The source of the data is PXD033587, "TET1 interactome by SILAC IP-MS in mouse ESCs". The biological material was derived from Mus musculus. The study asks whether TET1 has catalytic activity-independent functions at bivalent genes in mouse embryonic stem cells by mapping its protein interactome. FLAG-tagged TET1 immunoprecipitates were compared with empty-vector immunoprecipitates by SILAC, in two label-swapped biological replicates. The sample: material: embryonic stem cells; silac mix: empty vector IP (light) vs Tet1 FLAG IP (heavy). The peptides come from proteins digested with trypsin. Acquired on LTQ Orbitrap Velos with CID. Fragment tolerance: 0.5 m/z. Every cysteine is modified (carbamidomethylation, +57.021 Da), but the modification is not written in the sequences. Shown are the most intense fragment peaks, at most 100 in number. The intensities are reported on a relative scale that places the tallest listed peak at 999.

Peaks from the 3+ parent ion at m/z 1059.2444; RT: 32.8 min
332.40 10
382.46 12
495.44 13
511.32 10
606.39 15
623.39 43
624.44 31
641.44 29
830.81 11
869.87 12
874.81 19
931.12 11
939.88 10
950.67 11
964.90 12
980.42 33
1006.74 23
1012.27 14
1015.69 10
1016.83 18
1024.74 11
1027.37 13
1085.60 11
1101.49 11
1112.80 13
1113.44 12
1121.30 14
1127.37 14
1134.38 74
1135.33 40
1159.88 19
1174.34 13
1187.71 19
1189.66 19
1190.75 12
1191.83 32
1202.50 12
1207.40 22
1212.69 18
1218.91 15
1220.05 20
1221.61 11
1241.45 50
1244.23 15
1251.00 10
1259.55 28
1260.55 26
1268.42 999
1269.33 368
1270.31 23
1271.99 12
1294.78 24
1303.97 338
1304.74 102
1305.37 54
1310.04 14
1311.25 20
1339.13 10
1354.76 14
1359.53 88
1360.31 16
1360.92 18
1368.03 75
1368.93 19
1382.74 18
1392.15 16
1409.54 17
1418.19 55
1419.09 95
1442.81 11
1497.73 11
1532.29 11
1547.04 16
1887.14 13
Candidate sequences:
1) LGGLTQAPGNPVLAVQINQDK(+8.01)NFAFLEFR(+10.01)	confident
Modified residues: a heavy SILAC label on K21 and a heavy SILAC label on R29
Chemical formula: C132[13C]12H225N33[15N]6O41
Share of listed intensity explained: 52%
Bonds covered: 6 of 28
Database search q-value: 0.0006
From protein: Splicing factor U2AF 65 kDa subunit (U2af2, P26369)
Order not shown by the fragments: L1-L4, P8-N10, V12-R29
Marked peaks:
1134.38,y19(2+)
1268.42,y22(2+)
1303.97,y23(2+)
1368.03,y24(2+)
1418.19,y25(2+)
641.44,b7
1006.74,b11
1294.78,y23-H2O(2+)
1359.53,y24-NH3(2+)
623.39,b7-H2O